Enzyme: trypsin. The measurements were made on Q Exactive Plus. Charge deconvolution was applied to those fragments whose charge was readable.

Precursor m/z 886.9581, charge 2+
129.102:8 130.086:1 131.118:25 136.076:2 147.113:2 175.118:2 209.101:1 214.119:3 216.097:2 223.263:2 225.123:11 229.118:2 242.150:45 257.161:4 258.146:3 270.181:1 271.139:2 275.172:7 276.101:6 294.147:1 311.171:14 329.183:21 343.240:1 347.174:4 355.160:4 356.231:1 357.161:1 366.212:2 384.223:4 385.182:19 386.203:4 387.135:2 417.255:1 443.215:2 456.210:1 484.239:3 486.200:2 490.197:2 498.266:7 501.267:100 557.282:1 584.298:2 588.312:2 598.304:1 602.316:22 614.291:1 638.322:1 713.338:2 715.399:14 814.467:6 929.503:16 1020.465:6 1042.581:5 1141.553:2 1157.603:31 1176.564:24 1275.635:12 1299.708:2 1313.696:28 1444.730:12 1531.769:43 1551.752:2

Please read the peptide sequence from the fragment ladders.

Charge 2+ and m/z 886.9581 put the neutral mass of the precursor at 1771.902 Da.

Here is the y series, read from the C-terminus and starting from water plus a proton (19.018):
y1 147.113: +128.095 = K
y2 275.172: +128.059 = Q
y4 501.267: +226.095 = possibly E + P (order not shown)
y5 602.316: +101.049 = T
y6 715.399: +113.083 = L/I
y7 814.467: +99.068 = V
y8 929.503: +115.036 = D
y9 1042.581: +113.078 = L/I
y10 1157.603: +115.022 = D
y? 1313.696: +156.093 = possibly R, or G + V (order not shown)
y? 1444.730: +131.034 = M
y? 1531.769: +87.039 = S
Remainder from the last y ion to MH+: 241.14 = possibly L/I + Q (order not shown)

Starting from a proton (1.007), the b series reads from the N-terminus:
b2 242.150: +241.143 = possibly L/I + Q (order not shown)
b3 329.183: +87.033 = S

These steps get as far as [241.143]SM[156.093]DLDVLT[226.095]QK, leaving the gaps open. Mass does not tell L from I, so L stands for either.

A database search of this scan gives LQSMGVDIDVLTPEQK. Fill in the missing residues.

241.143 = LQ (calculated 241.143)
156.093 = GV (calculated 156.090)
226.095 = PE (calculated 226.095)
Total: 1771.903 Da calculated, 1771.902 Da from the precursor.

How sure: very strong, 99%
Ion assignments: 129.102: y1-H2O+, 130.086: y1-NH3+, 147.113: y1+, 216.097: QS internal, 225.123: b2-NH3+, 229.118: DI internal, 242.150: b2+, 257.161: y2-H2O+, 258.146: y2-NH3+, 275.172: y2+, 276.101: SMG internal, 311.171: b3-H2O+, 329.183: b3+, 355.160: PEQ internal, 386.203: y3-H2O+, 443.215: VDID internal, 456.210: TPEQ internal, 484.239: y4-NH3+, 501.267: y4+, 598.304: b6-H2O+, 602.316: y5+, 715.399: y6+, 814.467: y7+, 929.503: y8+, 1042.581: y9+, 1157.603: y10+, 1313.696: y12+, 1444.730: y13+, 1531.769: y14+